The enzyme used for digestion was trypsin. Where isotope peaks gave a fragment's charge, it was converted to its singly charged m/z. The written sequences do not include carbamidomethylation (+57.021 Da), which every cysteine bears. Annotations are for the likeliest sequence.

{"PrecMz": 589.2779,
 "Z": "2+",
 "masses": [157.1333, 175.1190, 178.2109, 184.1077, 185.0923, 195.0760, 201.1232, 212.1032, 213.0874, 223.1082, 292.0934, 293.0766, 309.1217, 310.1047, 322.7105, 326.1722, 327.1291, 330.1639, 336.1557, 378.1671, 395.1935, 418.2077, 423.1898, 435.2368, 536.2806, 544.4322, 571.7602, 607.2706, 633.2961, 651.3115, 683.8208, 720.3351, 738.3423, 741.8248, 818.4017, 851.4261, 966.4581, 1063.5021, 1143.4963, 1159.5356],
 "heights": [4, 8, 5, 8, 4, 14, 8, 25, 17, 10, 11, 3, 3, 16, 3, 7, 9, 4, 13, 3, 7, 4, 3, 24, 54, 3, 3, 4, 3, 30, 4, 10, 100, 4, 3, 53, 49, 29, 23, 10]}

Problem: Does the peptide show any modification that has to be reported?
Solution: No, there is none to report.

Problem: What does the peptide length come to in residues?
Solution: Residue count: 10.

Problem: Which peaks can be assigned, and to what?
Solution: 175.12 (y1 +R), 435.24 (y3 +PY), 536.28 (y4 +T), 651.31 (y5 +D), 738.34 (y6 +S), 851.43 (y7 +I), 966.46 (y8 +D), 1063.50 (y9 +P), 212.10 (b2 +NP), 327.13 (b3 +D), 418.21 (y3-NH3), 633.30 (y5-H2O), 720.34 (y6-H2O), 195.08 (b2-NH3), 309.12 (b3-H2O), 310.10 (b3-NH3), 423.19 (b4-NH3), 184.11 (a2), 185.09 (int(PD-CO)), 201.12 (int(IS)), 213.09 (int(PD)), 326.17 (int(PDI))

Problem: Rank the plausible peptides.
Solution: NPDISDTPYR
Confidence in the match: 99%

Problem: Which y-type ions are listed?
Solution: y1, y3, y4, y5, y6, y7, y8 and y9.

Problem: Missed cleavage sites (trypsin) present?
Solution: Zero missed sites.

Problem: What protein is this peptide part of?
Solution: Protein mini spindles isoform X1 (LOC118270971, A0A9R0DS53, Spodoptera frugiperda), residues 1758 to 1767; number of other genes with the same peptide: 3.